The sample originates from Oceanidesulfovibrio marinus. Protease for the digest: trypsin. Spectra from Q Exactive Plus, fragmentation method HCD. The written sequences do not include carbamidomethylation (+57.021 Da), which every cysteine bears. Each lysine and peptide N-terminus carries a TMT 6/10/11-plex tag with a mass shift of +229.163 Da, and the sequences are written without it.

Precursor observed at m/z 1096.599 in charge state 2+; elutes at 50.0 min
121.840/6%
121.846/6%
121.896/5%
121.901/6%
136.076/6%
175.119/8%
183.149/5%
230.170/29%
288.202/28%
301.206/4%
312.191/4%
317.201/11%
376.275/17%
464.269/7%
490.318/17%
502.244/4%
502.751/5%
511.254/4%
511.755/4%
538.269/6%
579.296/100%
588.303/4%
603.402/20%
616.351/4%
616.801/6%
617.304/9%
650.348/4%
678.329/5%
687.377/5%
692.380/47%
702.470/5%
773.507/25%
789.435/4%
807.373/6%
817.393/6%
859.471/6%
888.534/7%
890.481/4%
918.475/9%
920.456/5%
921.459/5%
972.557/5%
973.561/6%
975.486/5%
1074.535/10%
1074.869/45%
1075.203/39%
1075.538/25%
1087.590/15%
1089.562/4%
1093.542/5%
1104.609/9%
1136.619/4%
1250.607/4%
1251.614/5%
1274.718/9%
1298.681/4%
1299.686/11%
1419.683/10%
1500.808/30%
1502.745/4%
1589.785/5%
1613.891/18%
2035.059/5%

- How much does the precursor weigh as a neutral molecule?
  M = (m/z − 1.00728) × 2 = 2191.183 Da.

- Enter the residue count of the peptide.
  Its length is 16 residues.

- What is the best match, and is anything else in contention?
  SFDLPEGLSEDAVLNK
Conf.: 0.99

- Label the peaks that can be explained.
  y1 (376.275) | y2 (490.318) | y3 (603.402) | y4 (702.470) | y5 (773.507) | y6 (888.534) | y8 (1104.609) | y10 (1274.718) | y12 (1500.808) | y13 (1613.891) | b1 (317.201) | b2 (464.269) | b3 (579.296) | b4 (692.380) | b5 (789.435) | b6 (918.475) | b11 (1419.683) | b13 (1589.785) | a6 (890.481) | precursor-H2O 2+ (1087.590) | tag ion (230.170)

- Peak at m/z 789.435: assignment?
  The ion b5 accounts for m/z 789.435: the first 5 residues (SFDLP), charge 1+.

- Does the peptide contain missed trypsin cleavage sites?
  None present.

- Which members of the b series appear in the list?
  b1, b2, b3, b4, b5, b6, b11 and b13.